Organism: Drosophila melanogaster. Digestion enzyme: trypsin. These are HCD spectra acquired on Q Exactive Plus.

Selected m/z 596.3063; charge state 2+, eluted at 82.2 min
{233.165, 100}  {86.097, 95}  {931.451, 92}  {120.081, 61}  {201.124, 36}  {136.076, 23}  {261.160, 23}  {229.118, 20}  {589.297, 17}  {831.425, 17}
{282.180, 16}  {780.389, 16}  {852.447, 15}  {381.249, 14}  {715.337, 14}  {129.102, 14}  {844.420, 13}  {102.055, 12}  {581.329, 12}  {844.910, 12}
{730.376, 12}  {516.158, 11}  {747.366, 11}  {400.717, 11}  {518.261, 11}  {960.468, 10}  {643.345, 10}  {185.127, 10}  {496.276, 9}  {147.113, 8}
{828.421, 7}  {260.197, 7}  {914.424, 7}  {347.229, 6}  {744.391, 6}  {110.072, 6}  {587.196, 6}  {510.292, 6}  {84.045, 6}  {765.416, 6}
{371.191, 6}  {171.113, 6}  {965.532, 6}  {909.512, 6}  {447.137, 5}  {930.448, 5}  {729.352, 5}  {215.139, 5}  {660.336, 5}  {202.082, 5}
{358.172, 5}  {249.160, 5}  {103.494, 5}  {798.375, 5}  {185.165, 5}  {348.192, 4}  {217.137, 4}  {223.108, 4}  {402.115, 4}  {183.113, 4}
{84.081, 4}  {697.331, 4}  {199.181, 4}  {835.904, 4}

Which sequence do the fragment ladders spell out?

The precursor has m/z 596.3063 and charge 2+, which gives a neutral mass of 1190.598 Da.

y ions read from the C-terminal end; the starting point is water plus a proton (19.018):
y1 185.127: +166.109 = R(+10.01)
y2 282.180: +97.053 = P
y3 381.249: +99.069 = V
y4 496.276: +115.027 = D
y5 643.345: +147.069 = F
y6 730.376: +87.031 = S
y7 844.420: +114.044 = N
y8 931.451: +87.031 = S
MH+ minus the last y ion: 260.15 = a mass that would fit F + L/I

b ions: N-terminus first, starting mass one proton (1.007):
b2 261.160: +260.153 = a mass that would fit F + L/I
b3 348.192: +87.032 = S

What the steps support is [gap 260.153]SNSFDVPR[Label:13C(6)15N(4)]; they leave the rest open.

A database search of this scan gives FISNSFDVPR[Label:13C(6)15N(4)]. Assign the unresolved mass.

FI weighs 260.152, for the gap of 260.153.
Peptide mass: 1190.596 Da (calculated).

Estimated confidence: high
Fragment annotation:
185.127: y1
282.180: y2
381.249: y3
496.276: y4
643.345: y5
730.376: y6
844.420: y7
931.451: y8
261.160: b2
348.192: b3
914.424: y8-NH3
233.165: a2
183.113: IS-H2O internal
201.124: IS internal
202.082: SN internal
86.097: imm. L/I
120.081: imm. F